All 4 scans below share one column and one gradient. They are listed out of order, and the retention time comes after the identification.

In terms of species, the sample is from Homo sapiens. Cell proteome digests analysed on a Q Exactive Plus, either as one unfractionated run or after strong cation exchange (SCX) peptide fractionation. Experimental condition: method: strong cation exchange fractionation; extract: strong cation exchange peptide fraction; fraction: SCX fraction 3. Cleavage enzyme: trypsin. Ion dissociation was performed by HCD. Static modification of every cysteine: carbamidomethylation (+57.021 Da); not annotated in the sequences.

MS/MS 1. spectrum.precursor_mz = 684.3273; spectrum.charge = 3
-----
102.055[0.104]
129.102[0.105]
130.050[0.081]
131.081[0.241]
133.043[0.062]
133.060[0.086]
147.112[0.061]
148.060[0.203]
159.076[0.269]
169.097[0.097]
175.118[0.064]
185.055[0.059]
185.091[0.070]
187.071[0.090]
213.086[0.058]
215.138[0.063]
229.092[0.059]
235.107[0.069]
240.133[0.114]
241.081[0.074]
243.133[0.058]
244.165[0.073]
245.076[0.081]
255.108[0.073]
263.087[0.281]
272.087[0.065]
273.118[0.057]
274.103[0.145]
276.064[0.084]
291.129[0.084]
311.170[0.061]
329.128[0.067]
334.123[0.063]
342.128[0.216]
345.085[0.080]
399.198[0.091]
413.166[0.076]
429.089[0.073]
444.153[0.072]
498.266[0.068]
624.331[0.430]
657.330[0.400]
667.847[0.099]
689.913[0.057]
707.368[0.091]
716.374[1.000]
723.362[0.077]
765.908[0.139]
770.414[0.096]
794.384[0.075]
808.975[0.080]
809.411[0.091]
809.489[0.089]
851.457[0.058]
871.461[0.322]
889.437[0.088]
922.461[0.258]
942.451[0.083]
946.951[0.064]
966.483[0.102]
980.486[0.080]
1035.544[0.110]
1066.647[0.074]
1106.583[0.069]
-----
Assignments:
mz,ion
175.118,y1
723.362,y7
851.457,y8
966.483,y9
624.331,y12(2+)
667.847,y13(2+)
716.374,y14(2+)
765.908,y15(2+)
889.437,y17(2+)
946.951,y18(2+)
159.076,b2
274.103,b3
707.368,y14-H2O(2+)
131.081,a2
133.043,imm C(cam)
Matches:
  SADCSVPSPALDKTSATTSR: 99%
Eluted at 36.6 min

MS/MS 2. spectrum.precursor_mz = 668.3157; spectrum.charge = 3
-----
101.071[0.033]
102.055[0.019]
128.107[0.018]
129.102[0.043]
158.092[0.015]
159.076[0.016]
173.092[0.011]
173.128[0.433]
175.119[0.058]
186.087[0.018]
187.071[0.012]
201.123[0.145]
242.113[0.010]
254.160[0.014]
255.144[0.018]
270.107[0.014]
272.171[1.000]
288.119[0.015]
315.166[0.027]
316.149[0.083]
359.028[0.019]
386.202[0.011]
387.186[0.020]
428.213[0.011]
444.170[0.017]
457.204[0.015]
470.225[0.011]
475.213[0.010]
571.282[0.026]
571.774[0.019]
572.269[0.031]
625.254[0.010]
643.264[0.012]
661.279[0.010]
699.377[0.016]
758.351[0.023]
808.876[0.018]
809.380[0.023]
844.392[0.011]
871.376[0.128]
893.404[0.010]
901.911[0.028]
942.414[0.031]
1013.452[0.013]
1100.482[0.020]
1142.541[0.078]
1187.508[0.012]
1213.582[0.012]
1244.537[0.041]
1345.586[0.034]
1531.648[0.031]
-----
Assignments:
mz,ion
175.119,y1
272.171,y2
571.282,y5
699.377,y6
1142.541,y11
571.774,y11(2+)
1213.582,y12
758.351,y16(2+)
844.392,y18(2+)
901.911,y19(2+)
201.123,b2
316.149,b3
387.186,b4
808.876,b18(2+)
158.092,y1-NH3
254.160,y2-H2O
255.144,y2-NH3
457.204,y4-NH3
893.404,y19-NH3(2+)
470.225,b5-H2O
173.128,a2
159.076,internal TG
173.092,internal AT
187.071,internal N[+0.9840]A
242.113,internal PGS
270.107,internal N[+0.9840]AT-H2O
288.119,internal N[+0.9840]AT
428.213,internal SDKP
444.170,internal PGSSD
572.269,internal PGSSDK
809.380,b18(2+)+i
Matches:
  TVN[+0.9840]ATGSSAAPGSSDKPSDPR: 99%
Eluted at 21.6 min

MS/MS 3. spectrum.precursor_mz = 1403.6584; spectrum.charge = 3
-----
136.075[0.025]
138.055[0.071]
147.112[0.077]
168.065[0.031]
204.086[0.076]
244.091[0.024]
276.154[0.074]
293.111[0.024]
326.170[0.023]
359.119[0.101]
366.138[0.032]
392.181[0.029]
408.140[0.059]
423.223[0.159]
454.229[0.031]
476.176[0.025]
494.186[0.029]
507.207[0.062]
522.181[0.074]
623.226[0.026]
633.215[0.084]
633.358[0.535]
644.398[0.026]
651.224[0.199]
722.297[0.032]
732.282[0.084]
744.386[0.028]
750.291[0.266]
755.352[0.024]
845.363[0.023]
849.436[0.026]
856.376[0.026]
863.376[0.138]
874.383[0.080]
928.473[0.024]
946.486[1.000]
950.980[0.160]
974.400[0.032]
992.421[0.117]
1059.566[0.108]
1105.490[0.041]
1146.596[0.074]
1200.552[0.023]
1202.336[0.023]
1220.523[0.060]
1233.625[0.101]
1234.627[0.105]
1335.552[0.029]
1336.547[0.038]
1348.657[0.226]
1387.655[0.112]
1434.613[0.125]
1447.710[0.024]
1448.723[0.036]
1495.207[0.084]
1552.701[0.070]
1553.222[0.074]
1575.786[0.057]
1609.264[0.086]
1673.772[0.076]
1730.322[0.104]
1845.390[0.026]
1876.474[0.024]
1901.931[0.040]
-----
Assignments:
mz,ion
147.112,y1
276.154,y2
423.223,y3
633.358,y5
849.436,y7
946.486,y8
1059.566,y9
1146.596,y10
1233.625,y11
1348.657,y12
1575.786,y14
950.980,y17(2+)
1495.207,y28(2+)
1609.264,y30(2+)
1673.772,y31(2+)
1730.322,y32(2+)
244.091,b3
359.119,b4
522.181,b5
651.224,b6
750.291,b7
863.376,b8
992.421,b9
1105.490,b10
1220.523,b11
1335.552,b12
1434.613,b13
744.386,y6-H2O
928.473,y8-H2O
633.215,b6-H2O
732.282,b7-H2O
845.363,b8-H2O
974.400,b9-H2O
494.186,a5
623.226,a6
722.297,a7
293.111,internal YE
326.170,internal PLD
392.181,internal YEV
408.140,internal DYE
454.229,internal PLDQ
507.207,internal DYEV
136.075,imm Y
1234.627,y11+i
1336.547,b12+i
Matches:
  AGDDYEVLELDDVPKEN[+0.9840]SSGSSPLDQVDSSLPSEPIFEK: 85%
Eluted at 146.4 min

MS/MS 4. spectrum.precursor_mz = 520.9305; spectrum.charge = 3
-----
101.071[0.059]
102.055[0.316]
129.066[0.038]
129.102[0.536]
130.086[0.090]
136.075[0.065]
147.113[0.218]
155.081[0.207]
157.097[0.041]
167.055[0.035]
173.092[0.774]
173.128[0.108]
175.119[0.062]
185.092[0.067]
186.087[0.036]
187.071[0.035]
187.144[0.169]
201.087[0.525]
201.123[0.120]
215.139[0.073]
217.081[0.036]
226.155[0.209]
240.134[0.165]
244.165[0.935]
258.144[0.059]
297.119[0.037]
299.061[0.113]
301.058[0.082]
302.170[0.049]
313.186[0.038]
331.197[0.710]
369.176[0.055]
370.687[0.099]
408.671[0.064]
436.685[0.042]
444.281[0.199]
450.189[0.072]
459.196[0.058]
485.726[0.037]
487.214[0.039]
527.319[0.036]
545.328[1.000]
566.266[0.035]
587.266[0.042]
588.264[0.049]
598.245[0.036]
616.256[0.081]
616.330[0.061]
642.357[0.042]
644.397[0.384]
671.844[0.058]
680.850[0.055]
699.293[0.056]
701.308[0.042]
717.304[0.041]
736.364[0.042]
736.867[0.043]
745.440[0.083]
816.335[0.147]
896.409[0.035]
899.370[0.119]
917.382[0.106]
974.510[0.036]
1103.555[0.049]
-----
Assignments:
mz,ion
147.113,y1
244.165,y2
331.197,y3
444.281,y4
545.328,y5
644.397,y6
745.440,y7
974.510,y9
1103.555,y10
616.330,y11(2+)
680.850,y12(2+)
201.087,b2
587.266,b5
701.308,b6
816.335,b7
408.671,b7(2+)
917.382,b8
459.196,b8(2+)
129.102,y1-H2O
130.086,y1-NH3
226.155,y2-H2O
313.186,y3-H2O
157.097,y3-H2O(2+)
527.319,y5-H2O
671.844,y12-H2O(2+)
736.364,y13-H2O(2+)
899.370,b8-H2O
450.189,b8-H2O(2+)
173.092,a2
173.128,internal TV-CO
185.092,internal SP
187.144,internal TI-CO
201.123,internal TV
215.139,internal TI
217.081,internal DT
240.134,internal EK-H2O
258.144,internal EK
302.170,internal TVT
487.214,internal KEND
102.055,imm E
736.867,y13-H2O(2+)+i
Matches:
  AEEKENDTVTISPK: 99%
Eluted at 25.7 min